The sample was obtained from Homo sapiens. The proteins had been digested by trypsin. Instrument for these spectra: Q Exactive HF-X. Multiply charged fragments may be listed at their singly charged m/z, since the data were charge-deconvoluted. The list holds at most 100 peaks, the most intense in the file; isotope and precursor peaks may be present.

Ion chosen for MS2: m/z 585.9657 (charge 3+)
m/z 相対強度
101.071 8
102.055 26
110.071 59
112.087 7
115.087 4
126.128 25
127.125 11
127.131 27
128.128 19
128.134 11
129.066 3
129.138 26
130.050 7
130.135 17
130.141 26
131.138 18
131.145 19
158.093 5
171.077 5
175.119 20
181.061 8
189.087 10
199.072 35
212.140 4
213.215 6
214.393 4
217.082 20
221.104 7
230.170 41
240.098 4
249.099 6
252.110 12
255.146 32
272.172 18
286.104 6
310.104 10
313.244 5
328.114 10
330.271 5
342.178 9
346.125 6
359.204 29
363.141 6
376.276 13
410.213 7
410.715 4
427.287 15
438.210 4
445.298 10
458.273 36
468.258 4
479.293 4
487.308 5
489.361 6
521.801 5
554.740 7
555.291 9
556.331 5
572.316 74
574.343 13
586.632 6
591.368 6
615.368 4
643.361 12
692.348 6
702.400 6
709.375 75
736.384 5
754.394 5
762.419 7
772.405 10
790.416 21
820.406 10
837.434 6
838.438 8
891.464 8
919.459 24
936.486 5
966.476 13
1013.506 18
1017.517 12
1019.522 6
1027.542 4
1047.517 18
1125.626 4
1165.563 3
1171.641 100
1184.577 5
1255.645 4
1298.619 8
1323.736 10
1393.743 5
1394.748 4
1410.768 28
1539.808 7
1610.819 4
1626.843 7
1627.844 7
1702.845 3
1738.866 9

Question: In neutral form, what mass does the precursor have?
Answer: 1754.875 Da, the result of (m/z minus 1.00728) times 3.

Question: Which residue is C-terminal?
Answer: Arginine (R).

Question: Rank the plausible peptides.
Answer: (ac)-SSESK(tmt)EQHNVSPR
Estimated probability: 99%

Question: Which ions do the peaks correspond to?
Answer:
| m/z | ion |
|---|---|
| 175.119 | y1 +R |
| 272.172 | y2 +P |
| 359.204 | y3 +S |
| 458.273 | y4 +V |
| 572.316 | y5 +N |
| 709.375 | y6 +H |
| 837.434 | y7 +Q |
| 966.476 | y8 +E |
| 1323.736 | y9 +K(tmt) |
| 1410.768 | y10 +S |
| 1539.808 | y11 +E |
| 1626.843 | y12 +S |
| 217.082 | b2 +(ac)-SS |
| 346.125 | b3 +E |
| 790.416 | b5 +SK(tmt) |
| 919.459 | b6 +E |
| 1047.517 | b7 +Q |
| 1184.577 | b8 +H |
| 1298.619 | b9 +N |
| 158.093 | y1-NH3 |
| 255.146 | y2-NH3 |
| 342.178 | y3-NH3 |
| 555.291 | y5-NH3 |
| 692.348 | y6-NH3 |
| 820.406 | y7-NH3 |
| 410.213 | y7-H2O^2 |
| 1393.743 | y10-NH3 |
| 199.072 | b2-H2O |
| 328.114 | b3-H2O |
| 772.405 | b5-H2O |
| 102.055 | a1 |
| 189.087 | a2 |
| 762.419 | a5 |
| 891.464 | a6 |
| 1019.522 | a7 |
| 252.110 | int. HN |
| 427.287 | int. SK(tmt)-H2O |
| 438.210 | int. HNVS |
| 445.298 | int. SK(tmt) |
| 487.308 | int. K(tmt)E |
| 556.331 | int. ESK(tmt)-H2O |
| 574.343 | int. ESK(tmt) |
| 615.368 | int. K(tmt)EQ |
| 702.400 | int. SK(tmt)EQ |
| 101.071 | imm. Q |
| 110.071 | imm. H |
| 112.087 | imm. R-NH3 |
| 230.170 | cleaved tag |
| 126.128 | reporter ion |
| 127.125 | reporter ion |
| 127.131 | reporter ion |
| 128.128 | reporter ion |
| 128.134 | reporter ion |
| 129.138 | reporter ion |
| 130.135 | reporter ion |
| 130.141 | reporter ion |
| 131.138 | reporter ion |
| 131.145 | reporter ion |
| 410.715 | y7-H2O^2 M+1 |
| 1394.748 | y10-NH3 M+1 |
| 1627.844 | y12 M+1 |

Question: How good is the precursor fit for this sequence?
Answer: The calculated m/z equals 585.9656; accordingly, the error equals +0.1 ppm.

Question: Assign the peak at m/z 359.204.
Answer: The peak at m/z 359.204 is y3: the last 3 residues (SPR), charge 1+.